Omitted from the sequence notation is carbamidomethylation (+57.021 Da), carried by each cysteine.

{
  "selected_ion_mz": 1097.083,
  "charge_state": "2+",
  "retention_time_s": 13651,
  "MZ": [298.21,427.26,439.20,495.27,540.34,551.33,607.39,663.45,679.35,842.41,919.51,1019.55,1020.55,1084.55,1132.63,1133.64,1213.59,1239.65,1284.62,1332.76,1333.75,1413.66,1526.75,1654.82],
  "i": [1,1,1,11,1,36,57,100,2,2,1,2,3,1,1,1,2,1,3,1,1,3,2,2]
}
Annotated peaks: y11 = 1019.55, y12 +L = 1132.63, y14 +SL = 1332.76, b8-H2O = 842.41, y11 13C = 1020.55, y12 13C = 1133.64, y14 13C = 1333.75
Possible peptides:
* IVAGFENESLLTSGGVTIAGTR picked at isotope +1 | 40%
* IVAGFEN[+0.9840]ESLLTSGGVTIAGTR | 15%
The extra dalton could be deamidation or an isotope peak.
Measured neutral mass: 2192.151 Da (M+1 peak)

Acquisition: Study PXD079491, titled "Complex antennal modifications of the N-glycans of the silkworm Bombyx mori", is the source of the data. Sample source (organism): Bombyx mori. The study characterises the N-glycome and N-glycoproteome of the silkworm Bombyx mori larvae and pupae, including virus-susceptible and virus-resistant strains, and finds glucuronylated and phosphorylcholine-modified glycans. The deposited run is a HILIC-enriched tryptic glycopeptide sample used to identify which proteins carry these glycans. Conditions of this sample: extract: HILIC glycopeptide enrichment, trypsin in-solution digest. Digestion was done with trypsin. Spectra were recorded on Q Exactive HF using HCD fragmentation.